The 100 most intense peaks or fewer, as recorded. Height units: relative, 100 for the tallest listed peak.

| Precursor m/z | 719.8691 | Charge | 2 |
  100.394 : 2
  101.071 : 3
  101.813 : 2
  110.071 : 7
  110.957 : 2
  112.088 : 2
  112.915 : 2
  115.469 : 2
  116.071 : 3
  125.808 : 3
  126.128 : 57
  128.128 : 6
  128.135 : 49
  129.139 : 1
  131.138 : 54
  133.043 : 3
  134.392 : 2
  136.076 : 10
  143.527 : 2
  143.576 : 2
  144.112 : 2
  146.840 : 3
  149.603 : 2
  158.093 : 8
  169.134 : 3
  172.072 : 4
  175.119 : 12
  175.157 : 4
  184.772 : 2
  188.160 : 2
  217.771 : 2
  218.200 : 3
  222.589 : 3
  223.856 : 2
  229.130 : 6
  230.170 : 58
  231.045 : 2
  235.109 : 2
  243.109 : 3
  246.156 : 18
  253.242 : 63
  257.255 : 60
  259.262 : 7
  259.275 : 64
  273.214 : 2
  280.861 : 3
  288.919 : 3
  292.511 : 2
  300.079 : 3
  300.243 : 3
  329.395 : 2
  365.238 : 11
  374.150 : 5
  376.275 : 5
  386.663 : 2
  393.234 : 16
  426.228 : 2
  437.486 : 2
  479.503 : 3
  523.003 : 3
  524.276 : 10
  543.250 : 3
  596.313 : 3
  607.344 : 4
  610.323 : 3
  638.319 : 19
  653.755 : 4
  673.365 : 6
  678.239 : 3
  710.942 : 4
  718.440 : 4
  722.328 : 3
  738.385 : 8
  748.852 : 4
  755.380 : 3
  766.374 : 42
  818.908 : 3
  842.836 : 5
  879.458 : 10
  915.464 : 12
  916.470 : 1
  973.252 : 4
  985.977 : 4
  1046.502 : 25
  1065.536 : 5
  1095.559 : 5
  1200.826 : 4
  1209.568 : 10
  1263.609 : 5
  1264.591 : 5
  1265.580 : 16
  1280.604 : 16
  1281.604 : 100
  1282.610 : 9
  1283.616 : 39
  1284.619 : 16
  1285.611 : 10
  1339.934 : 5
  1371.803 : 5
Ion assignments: intact tag (230.170) | tag reporter (126.128) | tag reporter (131.138) | tag reporter (128.135) | b4 (766.374) | y9 (1046.502) | b3 (638.319) | y2 (246.156) | b1 (393.234) | y1 (175.119) | y8 (915.464) | a1 (365.238) | b5 (879.458) | b2 (524.276) | imm. Y (136.076) | y1-NH3 (158.093) | a4 (738.385) | tag reporter (128.128) | y6 (673.365) | y2-NH3 (229.130) | internal MNQ (374.150) | a3 (610.323) | y5-NH3 (543.250) | imm. Q (101.071) | imm. R-NH3 (112.088) | y8 iso1 (916.470) | tag reporter (129.139)
ID: [TMT6plex]-YMNQLQGEAR [secure, 99%]
Modified residues: a TMT 6/10/11-plex tag on the N-terminus; Theoretical neutral mass: 1437.7237 Da; Error: -0.1 ppm; Explained intensity: 43%; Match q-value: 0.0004; Organism: Mytilus galloprovincialis; Order not shown by the fragments: Q6-E8

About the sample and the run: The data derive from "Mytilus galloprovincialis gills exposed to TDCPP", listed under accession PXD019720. Organism(s): Mytilus galloprovincialis. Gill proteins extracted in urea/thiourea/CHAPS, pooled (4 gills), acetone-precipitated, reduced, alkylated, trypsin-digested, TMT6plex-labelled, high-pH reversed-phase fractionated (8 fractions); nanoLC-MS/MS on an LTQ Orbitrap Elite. Experimental condition: run type: fraction series; material: gills; mixed conditions: control, solvent control (acetone) and TDCPP 10 µg/L at 7 and 28 days; extract: high pH reversed-phase peptide fraction; fraction: fraction 3. Protease used: trypsin. The instrument was LTQ Orbitrap Elite.